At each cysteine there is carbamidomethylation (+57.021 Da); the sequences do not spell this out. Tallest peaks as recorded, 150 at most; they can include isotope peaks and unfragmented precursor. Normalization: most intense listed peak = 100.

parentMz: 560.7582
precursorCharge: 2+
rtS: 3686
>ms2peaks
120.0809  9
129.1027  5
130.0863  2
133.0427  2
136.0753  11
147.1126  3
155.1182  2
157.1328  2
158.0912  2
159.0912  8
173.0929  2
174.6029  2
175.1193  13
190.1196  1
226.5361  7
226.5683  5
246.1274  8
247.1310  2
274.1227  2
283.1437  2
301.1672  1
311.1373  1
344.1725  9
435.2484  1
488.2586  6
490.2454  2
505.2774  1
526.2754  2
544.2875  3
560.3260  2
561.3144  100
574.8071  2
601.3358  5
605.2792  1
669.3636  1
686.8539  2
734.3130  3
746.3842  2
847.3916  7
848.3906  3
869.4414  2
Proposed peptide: CLLEDWER
Confidence in the match: 99%
Mods: only the fixed ones
Chemical formula: C48H73N13O16S
Theoretical neutral mass: 1119.5019 Da
Bond coverage: 5 of 7
Measured neutral mass: 1119.502 Da
Assignments: 175.1193 y1, 490.2454 y3, 605.2792 y4, 734.3130 y5, 847.3916 y6, 274.1227 b2, 158.0912 y1-NH3, 133.0427 a1, 246.1274 a2, 159.0912 Imm-W, 247.1310 a2 13C, 848.3906 y6 13C

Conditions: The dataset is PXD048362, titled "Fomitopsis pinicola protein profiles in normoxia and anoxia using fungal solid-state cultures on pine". The sample material stems from Fomitopsis pinicola. Digestion: trypsin. Mass spectrometer used: Orbitrap Exploris 480.